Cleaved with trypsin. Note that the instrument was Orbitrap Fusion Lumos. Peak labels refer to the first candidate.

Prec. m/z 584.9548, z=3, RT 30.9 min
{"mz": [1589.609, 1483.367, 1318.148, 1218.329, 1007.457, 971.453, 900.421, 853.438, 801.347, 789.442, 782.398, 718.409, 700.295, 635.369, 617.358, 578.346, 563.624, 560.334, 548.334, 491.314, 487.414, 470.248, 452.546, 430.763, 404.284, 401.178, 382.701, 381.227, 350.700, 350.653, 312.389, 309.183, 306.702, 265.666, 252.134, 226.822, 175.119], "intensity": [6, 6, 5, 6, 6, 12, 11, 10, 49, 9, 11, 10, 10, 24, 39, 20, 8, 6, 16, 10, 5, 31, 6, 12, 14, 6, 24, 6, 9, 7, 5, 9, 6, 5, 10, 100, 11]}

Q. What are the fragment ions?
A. 175.12 y(1) +R, 470.25 y(4) +HSA, 700.30 y(6) +DD, 350.65 y(6)++, 801.35 y(7) +T, 401.18 y(7)++, 900.42 y(8) +V, 971.45 y(9) +A, 404.28 b(1) +(+304.21)-V, 491.31 b(2) +S, 548.33 b(3) +G, 635.37 b(4) +S, 782.40 b(5) +M(+15.99), 853.44 b(6) +A, 617.36 b(4)-H2O, 718.41 b(5)-CH4SO, 789.44 b(6)-CH4SO, 563.62 parent-CH4SO+++

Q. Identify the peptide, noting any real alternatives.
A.
- (+304.21)-VSGSM(+15.99)AVTDDHSAR: 99%

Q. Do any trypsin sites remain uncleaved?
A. No missed cleavages.